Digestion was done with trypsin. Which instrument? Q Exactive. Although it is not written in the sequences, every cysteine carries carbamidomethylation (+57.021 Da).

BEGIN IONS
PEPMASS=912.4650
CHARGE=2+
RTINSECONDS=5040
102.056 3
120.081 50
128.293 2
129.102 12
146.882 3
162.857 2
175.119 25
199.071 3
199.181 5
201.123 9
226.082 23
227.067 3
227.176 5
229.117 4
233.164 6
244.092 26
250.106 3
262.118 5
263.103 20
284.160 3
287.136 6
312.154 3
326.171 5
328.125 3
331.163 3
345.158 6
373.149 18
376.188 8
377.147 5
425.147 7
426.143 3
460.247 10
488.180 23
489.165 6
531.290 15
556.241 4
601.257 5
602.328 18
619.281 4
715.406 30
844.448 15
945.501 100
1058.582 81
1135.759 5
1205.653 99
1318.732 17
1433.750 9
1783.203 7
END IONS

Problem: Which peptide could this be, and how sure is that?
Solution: ENFDLFITELAAGVER
Certainty: secure
Runners-up: none

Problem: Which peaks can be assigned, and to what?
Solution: 175.119 -> y1 | 460.247 -> y4 | 531.290 -> y5 | 602.328 -> y6 | 715.406 -> y7 | 844.448 -> y8 | 945.501 -> y9 | 1058.582 -> y10 | 1205.653 -> y11 | 1318.732 -> y12 | 1433.750 -> y13 | 244.092 -> b2 | 619.281 -> b5 | 287.136 -> y2-NH3 | 226.082 -> b2-H2O | 227.067 -> b2-NH3 | 373.149 -> b3-H2O | 488.180 -> b4-H2O | 489.165 -> b4-NH3 | 601.257 -> b5-H2O | 102.056 -> a1 | 201.123 -> int(DL-CO) | 229.117 -> int(DL) | 262.118 -> int(NF) | 263.103 -> int(FD) | 376.188 -> int(FDL) | 377.147 -> int(NFD) | 120.081 -> imm F

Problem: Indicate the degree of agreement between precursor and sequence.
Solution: Using the theoretical m/z of 912.4623, one obtains an error of +2.9 ppm.

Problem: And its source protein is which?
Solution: DUF4349 domain-containing protein (FUT82_05665, A0A0B7GXD1, Treponema phagedenis), residues 131 to 146.